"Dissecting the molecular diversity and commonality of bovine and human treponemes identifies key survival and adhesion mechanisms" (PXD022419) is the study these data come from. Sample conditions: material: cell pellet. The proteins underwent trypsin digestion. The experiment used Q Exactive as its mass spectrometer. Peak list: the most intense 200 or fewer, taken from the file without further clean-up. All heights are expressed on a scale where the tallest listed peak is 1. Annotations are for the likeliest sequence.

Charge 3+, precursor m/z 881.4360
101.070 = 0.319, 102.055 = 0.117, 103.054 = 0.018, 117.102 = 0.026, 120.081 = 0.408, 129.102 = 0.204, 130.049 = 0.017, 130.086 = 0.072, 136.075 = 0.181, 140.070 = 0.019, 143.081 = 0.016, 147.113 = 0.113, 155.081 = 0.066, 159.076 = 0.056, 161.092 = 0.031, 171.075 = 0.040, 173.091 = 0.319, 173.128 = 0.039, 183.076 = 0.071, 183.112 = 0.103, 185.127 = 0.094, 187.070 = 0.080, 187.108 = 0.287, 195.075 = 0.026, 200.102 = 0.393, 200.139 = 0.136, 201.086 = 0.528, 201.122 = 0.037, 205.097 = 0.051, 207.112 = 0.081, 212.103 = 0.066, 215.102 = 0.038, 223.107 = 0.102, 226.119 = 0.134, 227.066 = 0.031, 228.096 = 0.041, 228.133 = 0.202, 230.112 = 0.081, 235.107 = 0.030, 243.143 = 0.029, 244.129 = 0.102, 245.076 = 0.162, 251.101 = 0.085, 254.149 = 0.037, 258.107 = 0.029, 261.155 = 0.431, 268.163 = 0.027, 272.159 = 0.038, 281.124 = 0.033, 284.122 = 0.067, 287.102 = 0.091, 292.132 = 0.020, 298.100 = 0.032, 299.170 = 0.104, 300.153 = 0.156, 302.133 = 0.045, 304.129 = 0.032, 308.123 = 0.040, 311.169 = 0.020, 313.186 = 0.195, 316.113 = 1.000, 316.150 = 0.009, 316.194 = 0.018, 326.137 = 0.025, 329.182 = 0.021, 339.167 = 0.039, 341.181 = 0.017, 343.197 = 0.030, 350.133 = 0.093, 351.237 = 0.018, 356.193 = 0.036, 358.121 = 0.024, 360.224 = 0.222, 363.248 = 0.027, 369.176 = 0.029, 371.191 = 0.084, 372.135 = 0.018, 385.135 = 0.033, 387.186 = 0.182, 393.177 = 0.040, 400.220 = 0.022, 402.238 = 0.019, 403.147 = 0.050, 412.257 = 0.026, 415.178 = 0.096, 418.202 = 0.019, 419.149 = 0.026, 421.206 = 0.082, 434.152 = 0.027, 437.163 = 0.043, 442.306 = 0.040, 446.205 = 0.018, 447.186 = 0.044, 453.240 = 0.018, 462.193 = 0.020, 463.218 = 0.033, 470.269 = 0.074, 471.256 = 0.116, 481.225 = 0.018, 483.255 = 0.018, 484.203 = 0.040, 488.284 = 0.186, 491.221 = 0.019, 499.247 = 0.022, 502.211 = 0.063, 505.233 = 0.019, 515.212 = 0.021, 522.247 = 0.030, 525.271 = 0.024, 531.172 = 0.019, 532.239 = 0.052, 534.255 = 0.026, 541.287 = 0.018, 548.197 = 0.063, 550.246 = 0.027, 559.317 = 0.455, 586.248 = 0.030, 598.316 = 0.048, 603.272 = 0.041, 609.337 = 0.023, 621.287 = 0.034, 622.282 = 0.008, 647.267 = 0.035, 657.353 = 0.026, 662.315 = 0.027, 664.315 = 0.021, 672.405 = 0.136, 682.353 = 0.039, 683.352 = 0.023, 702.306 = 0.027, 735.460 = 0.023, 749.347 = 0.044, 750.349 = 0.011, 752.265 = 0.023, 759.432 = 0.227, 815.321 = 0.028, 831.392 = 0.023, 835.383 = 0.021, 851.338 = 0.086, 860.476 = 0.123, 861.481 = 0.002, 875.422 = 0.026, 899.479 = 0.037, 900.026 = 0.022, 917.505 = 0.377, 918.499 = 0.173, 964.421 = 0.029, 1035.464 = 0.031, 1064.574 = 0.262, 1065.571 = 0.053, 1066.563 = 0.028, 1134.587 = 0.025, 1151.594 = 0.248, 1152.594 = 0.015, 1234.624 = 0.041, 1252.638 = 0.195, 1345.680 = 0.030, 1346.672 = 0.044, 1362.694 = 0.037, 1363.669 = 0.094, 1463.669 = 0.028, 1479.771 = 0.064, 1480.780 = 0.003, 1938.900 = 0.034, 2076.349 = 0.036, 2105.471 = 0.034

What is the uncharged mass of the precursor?
Multiplying (m/z − 1.00728) by 3 gives a neutral mass of 2641.286 Da.

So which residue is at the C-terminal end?
Lysine, symbol K.

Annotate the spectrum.
b3 at 316.113; b2 at 201.086; y5 at 559.317; y2 at 261.155; Imm-F at 120.081; int AQ at 200.102; y9 at 917.505; Imm-Q at 101.070; a2 at 173.091; int VS at 187.108; y10 at 1064.574; y11 at 1151.594; y7 at 759.432; y3 at 360.224; y1-18 at 129.102; int QV at 228.133; int LAQ at 313.186; y12 at 1252.638; y4 at 488.284; a4 at 387.186; Imm-Y at 136.075; int ED at 245.076; int GEL at 300.153; y6 at 672.405; int QV-28 at 200.139; y8 at 860.476; Imm-E at 102.055; y4-17 at 471.256; y1 at 147.113; int AQV at 299.170; int SL-18 at 183.112; int SY-28 at 223.107; y2-17 at 244.129; b4 at 415.178; y13-17 at 1363.669; int LA at 185.127; int YGE at 350.133; b8 at 851.338; int SY at 251.101; int GELA at 371.191; int SF-28 at 207.112; int QT at 230.112; int GE at 187.070; y4-18 at 470.269; y1-17 at 130.086; b2-18 at 183.076; int DVS-18 at 284.122; int QT-18 at 212.103; y14 at 1479.771; b5 at 502.211; int GT at 159.076; y10 M+1 at 1065.571; int FG at 205.097; int DVS at 302.133; int SYGE at 437.163; y12-18 at 1234.624; int SYG at 308.123; int TSFG at 393.177; b5-18 at 484.203; y13-17^2 at 682.353; int SL-28 at 173.128; int DV at 215.102; int SLA at 272.159; y13-18 at 1362.694; int SLA-18 at 254.149; y9-18 at 899.479; int SL at 201.122; int QVQ at 356.193; b6-18 at 647.267; int YGEL at 463.218; b3-18 at 298.100; b10 at 1035.464; int ED-18 at 227.066; int SF at 235.107; y3-17 at 343.197; b9 at 964.421; y2-18 at 243.143; precursor-18^3 at 875.422; int LAQV at 412.257; y11-17 at 1134.587; int SLAQ at 400.220; int VQT at 329.182; int VQT-18 at 311.169; y11 M+1 at 1152.594; y14 M+1 at 1480.780; y8 M+1 at 861.481

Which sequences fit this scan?
AEDVSYGELAQVQTSFGTSLAQVNK [secure, 99%]

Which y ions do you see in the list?
y1, y2, y3, y4, y5, y6, y7, y8, y9, y10, y11, y12 and y14.

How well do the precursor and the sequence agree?
The calculated m/z comes out at 881.4363, for an error of -0.4 ppm.

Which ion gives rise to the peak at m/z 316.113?
That peak, m/z 316.113, is b3: the first 3 residues (AED), charge 1+.